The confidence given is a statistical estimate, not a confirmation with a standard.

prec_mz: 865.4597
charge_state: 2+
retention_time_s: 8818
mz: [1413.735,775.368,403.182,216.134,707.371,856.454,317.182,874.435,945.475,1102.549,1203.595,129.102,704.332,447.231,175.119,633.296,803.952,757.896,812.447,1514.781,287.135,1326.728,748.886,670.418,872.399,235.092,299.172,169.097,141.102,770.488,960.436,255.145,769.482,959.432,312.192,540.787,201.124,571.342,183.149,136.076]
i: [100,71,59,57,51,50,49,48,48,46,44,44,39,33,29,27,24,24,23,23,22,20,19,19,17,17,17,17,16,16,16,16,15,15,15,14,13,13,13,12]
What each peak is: -
Peptide: no reliable match
Precursor neutral mass: 1728.905 Da

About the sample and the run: Recorded for this sample: organism: Synechococcus; treatment: cyanophage infection. For digestion, trypsin was used. Mass spectrometer Q Exactive, fragmentation HCD.